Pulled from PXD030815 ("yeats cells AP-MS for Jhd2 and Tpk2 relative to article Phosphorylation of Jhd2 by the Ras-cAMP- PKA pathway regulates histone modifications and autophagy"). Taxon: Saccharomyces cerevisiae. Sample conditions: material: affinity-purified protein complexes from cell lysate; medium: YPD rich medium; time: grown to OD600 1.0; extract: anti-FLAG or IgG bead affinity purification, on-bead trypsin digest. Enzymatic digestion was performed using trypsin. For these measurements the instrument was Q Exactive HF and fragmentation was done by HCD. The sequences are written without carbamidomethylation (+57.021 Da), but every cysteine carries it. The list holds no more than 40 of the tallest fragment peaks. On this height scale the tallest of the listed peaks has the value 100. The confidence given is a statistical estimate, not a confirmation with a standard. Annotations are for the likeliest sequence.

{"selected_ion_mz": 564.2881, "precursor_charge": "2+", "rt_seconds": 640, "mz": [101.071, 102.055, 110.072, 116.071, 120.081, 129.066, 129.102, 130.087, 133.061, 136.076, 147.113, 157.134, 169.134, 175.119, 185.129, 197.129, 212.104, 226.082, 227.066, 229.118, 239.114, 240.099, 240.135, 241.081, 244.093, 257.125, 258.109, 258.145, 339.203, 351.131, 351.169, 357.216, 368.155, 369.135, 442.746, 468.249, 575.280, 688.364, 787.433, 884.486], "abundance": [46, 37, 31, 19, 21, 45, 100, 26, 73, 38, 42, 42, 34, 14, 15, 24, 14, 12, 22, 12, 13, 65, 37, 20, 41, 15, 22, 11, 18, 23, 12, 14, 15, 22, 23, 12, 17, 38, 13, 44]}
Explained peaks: imm. Q (101.071), imm. E (102.055), y1-H2O (129.102), y1-NH3 (130.087), y1 (147.113), b2-H2O (226.082), b2-NH3 (227.066), b2 (244.093), y2-NH3 (258.145), y8++ (442.746), y5 (575.280), y6 (688.364), y7 (787.433), y8 (884.486)
First choice: DQPVLNEGQK, probability 99%
Elemental formula: C47H78N14O18 | Calculated monoisotopic mass: 1126.5619 Da | Error: -0.2 ppm | Bonds covered: 5 of 9 | Protein's organism: Saccharomyces cerevisiae | Observed mass: 1126.562 Da | Specificity: one end was not made by the enzyme